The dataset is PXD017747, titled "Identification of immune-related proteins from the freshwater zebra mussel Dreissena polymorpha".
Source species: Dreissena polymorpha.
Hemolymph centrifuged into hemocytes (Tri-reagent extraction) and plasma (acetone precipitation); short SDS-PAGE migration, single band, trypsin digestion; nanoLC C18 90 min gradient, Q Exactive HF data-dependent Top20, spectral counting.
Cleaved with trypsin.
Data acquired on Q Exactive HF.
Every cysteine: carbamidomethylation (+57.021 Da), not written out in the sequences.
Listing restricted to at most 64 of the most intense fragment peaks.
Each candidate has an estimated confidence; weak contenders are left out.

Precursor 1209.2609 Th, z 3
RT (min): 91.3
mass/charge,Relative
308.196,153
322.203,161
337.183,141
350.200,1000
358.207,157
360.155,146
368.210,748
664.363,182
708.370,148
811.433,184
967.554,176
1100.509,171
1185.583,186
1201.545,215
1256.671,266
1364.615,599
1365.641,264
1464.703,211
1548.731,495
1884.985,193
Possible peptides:
- IEHGTVAFSSGVTDFPVGTFLVYTCEFGFELAK, very likely
Mods: only the fixed ones; Formula: C169H245N37O50S; Explained intensity: 40%; Backbone bonds with an ion: 8 of 32; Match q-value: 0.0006; Protein: Sushi, von Willebrand factor type A, EGF and pentraxin domain-containing protein 1 (DPMN_082738, A0A9D3Y9T2); Residues: 1784-1816; Neutral mass: 3624.761 Da; Residues the ladder does not order: I1-A7, F8-V12, T13-F15, P16-V22, C25-E26, G28-K33
Interpreted peaks:
internal-DFP	360.16
y6	664.36
b7	708.37
y7	811.43
y9	1100.51
b12	1185.58
y10	1201.55
y11	1364.62
b15	1548.73